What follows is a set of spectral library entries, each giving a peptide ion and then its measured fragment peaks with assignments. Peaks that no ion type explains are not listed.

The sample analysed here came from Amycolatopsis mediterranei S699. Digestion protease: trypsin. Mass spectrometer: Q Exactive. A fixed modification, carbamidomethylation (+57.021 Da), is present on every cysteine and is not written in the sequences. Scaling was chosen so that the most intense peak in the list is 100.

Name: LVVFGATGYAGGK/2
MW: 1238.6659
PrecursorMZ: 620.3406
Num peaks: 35
86.097 35 immonium L/I
120.081 20 immonium F
129.102 7 y1-H2O
130.087 1 y1-NH3
136.076 4 immonium Y
147.112 3 y1
171.149 4 internal VV-CO
173.092 1 internal AT
185.165 83 a2
199.144 2 internal VV
204.134 3 y2
205.097 3 internal FG
213.159 100 b2
219.149 22 internal VF-CO
247.144 8 internal VF
261.155 14 y3
276.134 1 internal FGA
304.165 6 internal VFG
312.228 19 b3
322.139 1 internal TGY
332.192 20 y4
375.202 1 internal VFGA
393.174 1 internal ATGY
455.725 1 y10-H2O++
464.729 3 y10++
495.257 7 y5
552.276 19 y6
653.324 22 y7
724.361 13 y8
763.370 3 y9-H2O
781.383 69 y9
910.437 4 y10-H2O
928.451 64 y10
1027.520 44 y11
1126.585 3 y12
Conf.: 99%